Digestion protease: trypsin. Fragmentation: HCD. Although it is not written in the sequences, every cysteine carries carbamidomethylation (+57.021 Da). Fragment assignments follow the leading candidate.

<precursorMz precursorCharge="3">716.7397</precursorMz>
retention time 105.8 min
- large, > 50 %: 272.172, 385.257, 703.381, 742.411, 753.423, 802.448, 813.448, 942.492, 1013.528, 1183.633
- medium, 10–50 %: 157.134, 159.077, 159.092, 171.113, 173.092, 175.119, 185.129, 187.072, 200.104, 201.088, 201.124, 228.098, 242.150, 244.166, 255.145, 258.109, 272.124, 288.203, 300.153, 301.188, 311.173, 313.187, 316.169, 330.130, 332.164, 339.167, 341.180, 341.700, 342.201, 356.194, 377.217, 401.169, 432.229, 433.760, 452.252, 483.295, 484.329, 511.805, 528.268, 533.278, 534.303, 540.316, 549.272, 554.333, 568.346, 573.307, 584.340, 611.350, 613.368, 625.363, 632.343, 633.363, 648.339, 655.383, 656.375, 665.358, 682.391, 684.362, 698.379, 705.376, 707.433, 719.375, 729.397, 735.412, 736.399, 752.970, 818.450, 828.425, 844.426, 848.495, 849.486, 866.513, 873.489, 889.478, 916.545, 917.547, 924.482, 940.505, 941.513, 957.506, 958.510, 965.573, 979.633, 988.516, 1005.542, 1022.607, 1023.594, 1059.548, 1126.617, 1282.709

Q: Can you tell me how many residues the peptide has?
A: 22 residues.

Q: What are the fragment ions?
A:
ion	m/z
internal LA-CO	157.134
internal GL	171.113
internal AE-CO	173.092
y1	175.119
internal LA	185.129
b2	200.104
internal AE	201.088
internal GLA	242.150
y2-NH3	255.145
internal AEA	272.124
y2	272.172
internal EAE	330.130
b4-NH3	339.167
internal EVL	342.201
b4	356.194
y3	385.257
internal AEAE	401.169
b5-NH3	452.252
y4	484.329
b6	540.316
b7	611.350
y5	613.368
b8-NH3	665.358
b8	682.391
b9-H2O	735.412
b9-NH3	736.399
y6	742.411
b9	753.423
y7	813.448
b10-H2O	848.495
b10-NH3	849.486
b10	866.513
y8-H2O	924.482
y8	942.492
b11	965.573
y9	1013.528
b12	1022.607
y10	1126.617
y11	1183.633
y12	1282.709

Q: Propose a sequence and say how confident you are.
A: QAGVLAAAALVGLAEAEEVLPR
Probability: 0.99
Competing matches: none in contention

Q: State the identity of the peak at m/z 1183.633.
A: m/z 1183.633 is due to y11, that is, the last 11 residues (GLAEAEEVLPR), charge 1+.

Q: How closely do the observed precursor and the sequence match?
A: The error is +1.0 ppm relative to the theoretical m/z of 716.7389.

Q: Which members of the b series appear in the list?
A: b2, b4, b6, b7, b8, b9, b10, b11 and b12.